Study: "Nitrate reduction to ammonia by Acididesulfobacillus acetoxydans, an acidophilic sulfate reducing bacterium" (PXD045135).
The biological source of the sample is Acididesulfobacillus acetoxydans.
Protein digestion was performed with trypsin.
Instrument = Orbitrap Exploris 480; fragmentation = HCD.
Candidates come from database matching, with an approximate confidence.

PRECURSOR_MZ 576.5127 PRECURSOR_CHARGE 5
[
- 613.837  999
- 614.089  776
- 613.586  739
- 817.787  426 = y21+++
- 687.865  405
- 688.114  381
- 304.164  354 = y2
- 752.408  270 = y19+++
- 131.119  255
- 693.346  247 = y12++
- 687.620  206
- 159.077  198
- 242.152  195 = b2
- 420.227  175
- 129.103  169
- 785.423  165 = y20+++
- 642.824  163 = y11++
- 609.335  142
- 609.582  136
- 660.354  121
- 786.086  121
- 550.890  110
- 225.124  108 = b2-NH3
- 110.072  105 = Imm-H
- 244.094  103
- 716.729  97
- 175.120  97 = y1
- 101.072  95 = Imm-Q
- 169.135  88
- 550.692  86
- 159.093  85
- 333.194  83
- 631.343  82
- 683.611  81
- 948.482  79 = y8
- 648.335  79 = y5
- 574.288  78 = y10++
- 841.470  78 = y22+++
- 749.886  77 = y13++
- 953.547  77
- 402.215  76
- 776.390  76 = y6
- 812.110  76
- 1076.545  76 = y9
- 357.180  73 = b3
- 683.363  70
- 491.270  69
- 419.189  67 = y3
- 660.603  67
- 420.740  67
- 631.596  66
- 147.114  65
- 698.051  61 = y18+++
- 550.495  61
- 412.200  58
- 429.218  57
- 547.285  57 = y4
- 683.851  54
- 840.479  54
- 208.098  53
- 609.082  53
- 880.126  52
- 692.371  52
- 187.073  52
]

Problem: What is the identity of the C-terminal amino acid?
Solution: Arginine, symbol R.

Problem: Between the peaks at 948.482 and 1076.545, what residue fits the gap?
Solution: A gap of 128.063 fits glutamine (Q), residue mass 128.059.

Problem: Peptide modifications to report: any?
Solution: Modifications to report: none.

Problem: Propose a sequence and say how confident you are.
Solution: IQDAPVYRPLNILTHAQTAQTKDER
ID confidence: high
Other contenders: -

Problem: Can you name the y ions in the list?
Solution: y1, y2, y3, y4, y5, y6, y8, y9, y10, y11, y12, y13, y18, y19, y20, y21 and y22.

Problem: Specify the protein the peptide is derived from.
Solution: HTH-type transcriptional regulator CysL (DEACI_0679, A0A8S0X3E7), residues 263 to 287.

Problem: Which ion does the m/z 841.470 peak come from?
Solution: Assignment for m/z 841.470: y22+++, i.e. the last 22 residues (APVYRPLNILTHAQTAQTKDER), charge 3+.